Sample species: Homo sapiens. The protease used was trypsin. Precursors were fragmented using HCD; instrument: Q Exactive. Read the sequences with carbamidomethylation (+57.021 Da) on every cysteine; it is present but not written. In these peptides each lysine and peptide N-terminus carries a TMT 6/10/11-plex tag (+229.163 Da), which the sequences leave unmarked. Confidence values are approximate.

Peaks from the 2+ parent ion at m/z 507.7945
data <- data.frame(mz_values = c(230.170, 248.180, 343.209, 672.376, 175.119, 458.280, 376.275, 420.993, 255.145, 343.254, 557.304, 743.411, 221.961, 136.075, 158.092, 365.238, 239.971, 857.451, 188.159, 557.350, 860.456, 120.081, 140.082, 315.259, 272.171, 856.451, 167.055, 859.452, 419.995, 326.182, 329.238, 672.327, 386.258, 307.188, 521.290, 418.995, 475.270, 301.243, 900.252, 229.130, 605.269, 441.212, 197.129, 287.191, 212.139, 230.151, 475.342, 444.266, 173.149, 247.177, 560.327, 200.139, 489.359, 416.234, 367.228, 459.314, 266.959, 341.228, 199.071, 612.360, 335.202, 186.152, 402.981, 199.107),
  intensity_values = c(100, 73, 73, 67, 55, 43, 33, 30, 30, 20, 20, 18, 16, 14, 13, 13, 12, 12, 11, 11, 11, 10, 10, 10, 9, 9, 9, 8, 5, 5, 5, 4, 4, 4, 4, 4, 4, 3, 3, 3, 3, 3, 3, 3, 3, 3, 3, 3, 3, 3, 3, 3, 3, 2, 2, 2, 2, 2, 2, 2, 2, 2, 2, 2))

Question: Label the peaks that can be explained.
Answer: 175.119 [y1 +R]; 272.171 [y2 +P]; 343.209 [y3 +A]; 557.304 [y5 +VD]; 672.327 [y6 +D]; 343.254 [b1 +L]; 458.280 [b2 +D]; 557.350 [b3 +V]; 672.376 [b4 +D]; 743.411 [b5 +A]; 158.092 [y1-NH3]; 255.145 [y2-NH3]; 326.182 [y3-NH3]; 441.212 [y4-NH3]; 315.259 [a1]; 230.170 [tag ion]

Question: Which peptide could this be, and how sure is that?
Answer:
- LDVDAPR, probability 99%